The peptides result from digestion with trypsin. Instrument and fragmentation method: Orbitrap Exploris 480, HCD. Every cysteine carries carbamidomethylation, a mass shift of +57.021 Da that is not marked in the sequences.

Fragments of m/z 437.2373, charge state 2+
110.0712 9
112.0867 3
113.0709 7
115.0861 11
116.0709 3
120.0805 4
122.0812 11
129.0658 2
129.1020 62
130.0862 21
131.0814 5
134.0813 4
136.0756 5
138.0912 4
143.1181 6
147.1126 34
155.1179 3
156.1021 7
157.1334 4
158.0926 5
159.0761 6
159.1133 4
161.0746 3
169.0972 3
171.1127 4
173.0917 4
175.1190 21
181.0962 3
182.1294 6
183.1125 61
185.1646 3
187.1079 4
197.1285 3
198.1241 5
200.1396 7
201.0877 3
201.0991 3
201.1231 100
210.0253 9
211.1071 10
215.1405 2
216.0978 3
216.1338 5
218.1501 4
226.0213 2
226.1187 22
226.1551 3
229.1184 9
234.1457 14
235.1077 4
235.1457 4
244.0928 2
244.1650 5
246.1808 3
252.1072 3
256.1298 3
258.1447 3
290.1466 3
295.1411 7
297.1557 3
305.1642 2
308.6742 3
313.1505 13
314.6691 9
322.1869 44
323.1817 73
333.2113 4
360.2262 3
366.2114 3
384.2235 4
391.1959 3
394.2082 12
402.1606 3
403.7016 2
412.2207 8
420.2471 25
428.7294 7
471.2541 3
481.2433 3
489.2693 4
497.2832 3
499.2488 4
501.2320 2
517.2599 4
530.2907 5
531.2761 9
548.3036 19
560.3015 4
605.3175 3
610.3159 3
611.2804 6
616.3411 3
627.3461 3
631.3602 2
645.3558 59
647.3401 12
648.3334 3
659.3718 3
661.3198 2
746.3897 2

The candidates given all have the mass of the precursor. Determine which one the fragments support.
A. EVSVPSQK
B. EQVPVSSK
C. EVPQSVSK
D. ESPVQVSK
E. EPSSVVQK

C fits best. b and y ions matched in the spectrum: 4 for A, 3 for B, 8 for C, 3 for D and 1 for E.

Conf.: 99%
Fragment ions: [(129.1020, "y1-H2O+"), (130.0862, "y1-NH3+"), (147.1126, "y1+"), (159.1133, "internal SV-CO"), (169.0972, "internal SV-H2O"), (187.1079, "internal SV"), (197.1285, "internal VP"), (198.1241, "internal PQ-CO"), (201.1231, "a2+"), (211.1071, "b2-H2O+"), (216.0978, "internal QS"), (216.1338, "y2-H2O+"), (226.1187, "internal PQ"), (229.1184, "b2+"), (234.1457, "y2+"), (295.1411, "internal PQS-H2O"), (313.1505, "internal PQS"), (314.6691, "y6-NH3++"), (323.1817, "y6++"), (333.2113, "y3+"), (412.2207, "internal VPQS"), (420.2471, "y4+"), (499.2488, "internal PQSVS"), (530.2907, "y5-H2O+"), (531.2761, "y5-NH3+"), (548.3036, "y5+"), (627.3461, "y6-H2O+"), (645.3558, "y6+")]